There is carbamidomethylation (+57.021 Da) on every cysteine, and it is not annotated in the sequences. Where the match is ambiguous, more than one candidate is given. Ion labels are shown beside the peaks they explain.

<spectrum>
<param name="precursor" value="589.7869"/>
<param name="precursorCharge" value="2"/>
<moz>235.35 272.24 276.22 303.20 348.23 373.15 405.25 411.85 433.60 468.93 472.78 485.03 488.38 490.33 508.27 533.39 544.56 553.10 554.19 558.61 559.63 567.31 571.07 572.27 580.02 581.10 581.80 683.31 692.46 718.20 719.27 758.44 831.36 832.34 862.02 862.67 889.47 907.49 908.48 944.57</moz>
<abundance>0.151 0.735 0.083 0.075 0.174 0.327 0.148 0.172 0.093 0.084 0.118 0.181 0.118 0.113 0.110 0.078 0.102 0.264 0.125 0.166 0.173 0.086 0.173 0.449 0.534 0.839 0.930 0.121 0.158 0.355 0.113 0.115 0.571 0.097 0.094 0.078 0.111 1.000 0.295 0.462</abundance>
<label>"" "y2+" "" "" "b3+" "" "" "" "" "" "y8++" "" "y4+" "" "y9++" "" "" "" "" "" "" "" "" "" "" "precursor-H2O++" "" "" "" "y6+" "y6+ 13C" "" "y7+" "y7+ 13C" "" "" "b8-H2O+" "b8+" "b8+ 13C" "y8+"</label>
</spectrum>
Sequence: YAIIDDTDPR (99%)
Mods: none | Formula: C51H79N13O19 | Monoisotopic mass: 1177.5615 Da | Mass error: -1.9 ppm | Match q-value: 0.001

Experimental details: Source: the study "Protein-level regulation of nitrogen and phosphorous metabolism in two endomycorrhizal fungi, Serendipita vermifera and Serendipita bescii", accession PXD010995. Material from Serendipita vermifera MAFF 305830 was analysed. Recorded for this sample: method: 2D LC-MS/MS, LTQ Orbitrap. Enzyme used for proteolysis: trypsin. Fragments were measured at unit resolution, so match them within 0.5 m/z.